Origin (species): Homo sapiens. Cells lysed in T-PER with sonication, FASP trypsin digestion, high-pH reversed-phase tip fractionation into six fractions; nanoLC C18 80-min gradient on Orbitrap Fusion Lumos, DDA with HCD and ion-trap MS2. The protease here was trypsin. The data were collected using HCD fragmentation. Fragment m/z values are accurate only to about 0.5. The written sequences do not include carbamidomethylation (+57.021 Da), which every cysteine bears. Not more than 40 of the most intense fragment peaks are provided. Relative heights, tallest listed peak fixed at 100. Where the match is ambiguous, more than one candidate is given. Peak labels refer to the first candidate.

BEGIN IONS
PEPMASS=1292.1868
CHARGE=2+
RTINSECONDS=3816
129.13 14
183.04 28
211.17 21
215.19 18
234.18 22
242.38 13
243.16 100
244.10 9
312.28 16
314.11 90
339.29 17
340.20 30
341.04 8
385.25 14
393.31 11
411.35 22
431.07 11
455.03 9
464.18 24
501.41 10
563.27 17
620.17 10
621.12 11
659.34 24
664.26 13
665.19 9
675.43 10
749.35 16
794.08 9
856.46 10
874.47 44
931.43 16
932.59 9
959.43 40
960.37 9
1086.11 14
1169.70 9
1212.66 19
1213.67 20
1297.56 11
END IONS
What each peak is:
- y(1)-H2O, 129.13
- a(2), 215.19
- y(2), 234.18
- b(2), 243.16
- b(3), 314.11
- a(4), 385.25
- y(4), 464.18
- y(5), 563.27
- y(6), 664.26
- y(12) 2+, 675.43
- y(8)-H2O, 856.46
- y(8), 874.47
- y(19) 2+, 1086.11
- y(11), 1212.66
Shortlist:
* LEAVPLEFGDYHPLKPITVTESK (90%)
PTMs: none; Elemental formula: C120H187N27O36; Matched intensity: 51%; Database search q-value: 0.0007; Protein's organism: Homo sapiens; Observed mass: 2582.359 Da